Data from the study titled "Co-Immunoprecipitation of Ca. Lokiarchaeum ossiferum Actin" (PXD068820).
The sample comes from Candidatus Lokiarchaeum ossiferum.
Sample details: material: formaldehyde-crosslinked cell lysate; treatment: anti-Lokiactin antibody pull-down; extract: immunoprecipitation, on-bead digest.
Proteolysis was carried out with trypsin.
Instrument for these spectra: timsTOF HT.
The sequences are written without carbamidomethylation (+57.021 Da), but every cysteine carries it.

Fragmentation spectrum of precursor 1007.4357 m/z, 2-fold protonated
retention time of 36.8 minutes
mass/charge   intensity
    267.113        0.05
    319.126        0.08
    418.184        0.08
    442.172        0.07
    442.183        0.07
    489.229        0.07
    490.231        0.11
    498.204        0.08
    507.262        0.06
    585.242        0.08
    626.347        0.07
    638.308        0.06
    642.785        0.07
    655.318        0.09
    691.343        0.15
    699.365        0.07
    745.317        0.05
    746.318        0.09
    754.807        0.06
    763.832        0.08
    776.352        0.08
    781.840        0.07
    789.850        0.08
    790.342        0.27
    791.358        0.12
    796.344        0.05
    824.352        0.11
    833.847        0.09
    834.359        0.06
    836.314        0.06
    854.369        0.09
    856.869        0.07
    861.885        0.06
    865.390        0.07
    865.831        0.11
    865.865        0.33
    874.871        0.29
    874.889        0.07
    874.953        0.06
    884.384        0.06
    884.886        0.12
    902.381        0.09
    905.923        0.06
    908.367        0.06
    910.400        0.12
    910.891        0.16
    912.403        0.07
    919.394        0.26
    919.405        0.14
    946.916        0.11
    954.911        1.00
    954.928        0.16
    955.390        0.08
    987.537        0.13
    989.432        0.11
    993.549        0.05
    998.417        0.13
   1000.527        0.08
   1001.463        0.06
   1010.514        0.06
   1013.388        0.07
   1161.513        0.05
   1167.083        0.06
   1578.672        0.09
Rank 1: MYFLTAHHCGMGTASTAAS - moderate, 70%
Measured neutral mass: 2012.857 Da
Annotated peaks:
m/z 267.113: a2
m/z 442.183: b3
m/z 489.229: y6-H2O
m/z 638.308: b5-H2O
m/z 745.317: b13-H2O^2+
m/z 789.850: b14^2+
m/z 796.344: y9
m/z 824.352: b15-H2O^2+
m/z 874.871: b16-H2O^2+
m/z 910.400: b17-H2O^2+
m/z 919.394: b17^2+
m/z 954.911: b18^2+
m/z 998.417: prec-H2O^2+
m/z 1001.463: b8
m/z 1013.388: y11
m/z 1161.513: b9
m/z 1578.672: b14